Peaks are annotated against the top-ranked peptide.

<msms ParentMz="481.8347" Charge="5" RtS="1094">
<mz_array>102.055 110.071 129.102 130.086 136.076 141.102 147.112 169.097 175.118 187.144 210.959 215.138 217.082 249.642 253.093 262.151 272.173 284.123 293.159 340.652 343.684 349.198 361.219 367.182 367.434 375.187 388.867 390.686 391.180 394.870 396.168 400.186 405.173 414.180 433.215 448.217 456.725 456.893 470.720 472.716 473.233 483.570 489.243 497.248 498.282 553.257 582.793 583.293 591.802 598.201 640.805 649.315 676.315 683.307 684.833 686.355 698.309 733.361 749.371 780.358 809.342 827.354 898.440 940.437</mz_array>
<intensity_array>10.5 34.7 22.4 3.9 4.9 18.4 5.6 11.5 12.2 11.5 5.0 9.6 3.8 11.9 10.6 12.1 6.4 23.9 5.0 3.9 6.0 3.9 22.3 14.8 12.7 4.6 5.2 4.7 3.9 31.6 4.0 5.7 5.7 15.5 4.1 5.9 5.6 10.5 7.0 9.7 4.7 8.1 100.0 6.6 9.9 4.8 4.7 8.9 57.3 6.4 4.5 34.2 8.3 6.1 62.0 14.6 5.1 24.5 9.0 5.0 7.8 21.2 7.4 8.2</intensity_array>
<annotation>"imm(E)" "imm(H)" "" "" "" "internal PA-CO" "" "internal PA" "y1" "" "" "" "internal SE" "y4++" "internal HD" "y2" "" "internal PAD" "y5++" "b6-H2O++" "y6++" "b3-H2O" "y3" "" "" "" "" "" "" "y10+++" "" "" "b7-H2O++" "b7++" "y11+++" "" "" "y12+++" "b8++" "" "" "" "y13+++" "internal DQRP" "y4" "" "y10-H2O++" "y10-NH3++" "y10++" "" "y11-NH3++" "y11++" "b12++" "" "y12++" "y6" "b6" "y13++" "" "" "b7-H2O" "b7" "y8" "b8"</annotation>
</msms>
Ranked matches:
- TKHDSEELPADQRPDTSHVSR (almost certain)
PTMs: none
Monoisotopic mass: 2404.1367 Da
Mass error: +0.2 ppm
Bonds covered: 14 of 20
Order not shown by the fragments: T1-E6, P14-D15

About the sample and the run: enzyme=trypsin. Instrument for these spectra: Q Exactive HF.